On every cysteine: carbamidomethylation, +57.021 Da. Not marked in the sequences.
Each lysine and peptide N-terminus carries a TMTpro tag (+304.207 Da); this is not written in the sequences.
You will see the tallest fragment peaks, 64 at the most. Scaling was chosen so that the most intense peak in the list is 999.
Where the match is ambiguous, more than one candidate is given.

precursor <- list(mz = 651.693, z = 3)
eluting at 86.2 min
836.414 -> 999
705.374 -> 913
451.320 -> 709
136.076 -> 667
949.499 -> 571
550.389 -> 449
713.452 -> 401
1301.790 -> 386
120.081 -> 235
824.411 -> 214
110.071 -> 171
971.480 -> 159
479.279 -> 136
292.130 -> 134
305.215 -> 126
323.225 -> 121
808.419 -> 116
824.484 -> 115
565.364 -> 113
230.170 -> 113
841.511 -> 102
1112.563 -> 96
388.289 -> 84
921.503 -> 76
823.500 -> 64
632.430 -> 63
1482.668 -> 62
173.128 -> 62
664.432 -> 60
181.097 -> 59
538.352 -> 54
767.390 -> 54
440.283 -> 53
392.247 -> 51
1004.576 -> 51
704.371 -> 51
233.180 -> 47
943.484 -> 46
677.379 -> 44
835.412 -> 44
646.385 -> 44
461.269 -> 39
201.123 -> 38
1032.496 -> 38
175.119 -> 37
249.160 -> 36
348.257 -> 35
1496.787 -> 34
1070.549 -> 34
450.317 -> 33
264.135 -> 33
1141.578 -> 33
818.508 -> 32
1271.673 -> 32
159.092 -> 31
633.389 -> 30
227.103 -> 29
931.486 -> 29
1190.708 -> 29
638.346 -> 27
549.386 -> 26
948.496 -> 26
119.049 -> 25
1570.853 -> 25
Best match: SSPEMLYQYVK
Assignment confidence: confident
Monoisotopic mass: 1952.0574 Da | Order not shown by the fragments: P3-E4
Ion assignments: Y immonium at 136.076 | int(PE) at 227.103 | int(YQ-CO) at 264.135 | int(YQ) at 292.130 | intact tag at 305.215 | b1 at 392.247 | y1 at 451.320 | b2-H2O at 461.269 | b2 at 479.279 | y2 at 550.389 | a4 at 677.379 | b4 at 705.374 | y3 at 713.452 | a5 at 808.419 | y4-H2O at 823.500 | y4-NH3 at 824.484 | b5 at 836.414 | y4 at 841.511 | a6 at 921.503 | b6-H2O at 931.486 | b6 at 949.499 | y5 at 1004.576 | b7 at 1112.563

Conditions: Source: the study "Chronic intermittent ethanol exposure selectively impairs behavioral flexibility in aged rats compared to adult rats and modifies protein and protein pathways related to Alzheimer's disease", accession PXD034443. This sample is of Rattus norvegicus origin. Proteins were cut into peptides with trypsin. The spectra were recorded on Q Exactive HF.